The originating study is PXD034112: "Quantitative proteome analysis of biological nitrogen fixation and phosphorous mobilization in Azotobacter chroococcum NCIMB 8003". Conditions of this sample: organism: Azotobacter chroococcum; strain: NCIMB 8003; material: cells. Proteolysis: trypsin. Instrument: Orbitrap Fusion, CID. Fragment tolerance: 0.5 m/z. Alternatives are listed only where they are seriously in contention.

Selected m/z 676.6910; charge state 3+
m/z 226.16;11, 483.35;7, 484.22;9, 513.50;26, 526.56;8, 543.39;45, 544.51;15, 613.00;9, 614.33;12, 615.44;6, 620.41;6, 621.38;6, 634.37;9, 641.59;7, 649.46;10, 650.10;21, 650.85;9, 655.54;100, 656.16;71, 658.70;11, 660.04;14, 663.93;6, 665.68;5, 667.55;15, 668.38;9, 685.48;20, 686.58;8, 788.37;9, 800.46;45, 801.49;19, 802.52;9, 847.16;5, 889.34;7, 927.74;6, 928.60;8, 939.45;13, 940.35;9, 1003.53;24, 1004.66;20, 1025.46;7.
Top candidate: NRELM[Oxidation]GATNPKDAAPGTIR
ID confidence: confident, 99%
Runners-up: none
Molecular formula: C83H142N28O29S
Precursor mass error: +14.5 ppm
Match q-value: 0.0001
Fragment ions:
m/z 226.16;11 "none", 483.35;7 "none", 484.22;9 "none", 513.50;26 "y10++", 526.56;8 "none", 543.39;45 "y5", 544.51;15 "y5 iso1", 613.00;9 "none", 614.33;12 "y6", 615.44;6 "y6 iso1", 620.41;6 "none", 621.38;6 "none", 634.37;9 "none", 641.59;7 "none", 649.46;10 "none", 650.10;21 "none", 650.85;9 "none", 655.54;100 "none", 656.16;71 "y13++", 658.70;11 "none", 660.04;14 "none", 663.93;6 "none", 665.68;5 "none", 667.55;15 "none", 668.38;9 "none", 685.48;20 "y7", 686.58;8 "y7 iso1", 788.37;9 "b7", 800.46;45 "y8", 801.49;19 "y8 iso1", 802.52;9 "none", 847.16;5 "none", 889.34;7 "b8", 927.74;6 "b18++", 928.60;8 "y9", 939.45;13 "none", 940.35;9 "none", 1003.53;24 "b9", 1004.66;20 "none", 1025.46;7 "none".